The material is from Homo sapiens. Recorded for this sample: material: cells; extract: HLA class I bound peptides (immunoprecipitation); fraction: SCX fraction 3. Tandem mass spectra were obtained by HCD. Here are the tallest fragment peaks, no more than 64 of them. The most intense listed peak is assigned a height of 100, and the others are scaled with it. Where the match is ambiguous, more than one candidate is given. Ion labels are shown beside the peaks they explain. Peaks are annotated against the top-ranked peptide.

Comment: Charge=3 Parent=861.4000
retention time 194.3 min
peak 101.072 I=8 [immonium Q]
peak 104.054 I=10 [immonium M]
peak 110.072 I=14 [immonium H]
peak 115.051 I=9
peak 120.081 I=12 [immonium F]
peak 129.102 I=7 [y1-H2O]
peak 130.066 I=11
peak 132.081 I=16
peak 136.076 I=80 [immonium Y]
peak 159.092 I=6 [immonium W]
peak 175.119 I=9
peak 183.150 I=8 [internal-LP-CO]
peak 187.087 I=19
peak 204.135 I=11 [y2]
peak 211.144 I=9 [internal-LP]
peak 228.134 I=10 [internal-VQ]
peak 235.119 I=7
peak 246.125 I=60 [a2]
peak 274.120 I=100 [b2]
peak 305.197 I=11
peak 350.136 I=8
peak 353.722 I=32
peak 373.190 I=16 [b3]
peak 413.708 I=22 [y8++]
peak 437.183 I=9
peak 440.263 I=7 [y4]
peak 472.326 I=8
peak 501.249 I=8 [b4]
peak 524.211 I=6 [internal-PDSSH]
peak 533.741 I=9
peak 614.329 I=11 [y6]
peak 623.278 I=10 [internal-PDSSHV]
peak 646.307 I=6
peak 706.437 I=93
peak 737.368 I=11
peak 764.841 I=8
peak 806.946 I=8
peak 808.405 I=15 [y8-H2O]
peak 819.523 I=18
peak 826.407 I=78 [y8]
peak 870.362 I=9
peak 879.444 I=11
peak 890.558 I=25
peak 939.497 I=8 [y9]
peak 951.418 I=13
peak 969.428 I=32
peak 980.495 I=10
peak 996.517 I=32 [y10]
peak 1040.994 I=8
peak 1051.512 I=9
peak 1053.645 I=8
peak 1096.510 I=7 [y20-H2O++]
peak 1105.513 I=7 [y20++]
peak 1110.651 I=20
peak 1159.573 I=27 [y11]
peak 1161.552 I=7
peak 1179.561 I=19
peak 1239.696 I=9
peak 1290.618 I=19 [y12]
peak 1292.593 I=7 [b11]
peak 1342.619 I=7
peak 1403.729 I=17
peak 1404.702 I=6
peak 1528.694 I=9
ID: SWVQFNSN[+0.9840]SQLMYGLPDSSHVGK
Confidence: 25%
Other contenders: SWVQFN[+0.9840]SNSQLMYGLPDSSHVGK 20%; SWVQ[+0.9840]FNSNSQLMYGLPDSSHVGK 15%; SWVQFNSNSQ[+0.9840]LMYGLPDSSHVGK 15%
These differ only in where the modification sits.
Measured neutral mass: 2581.178 Da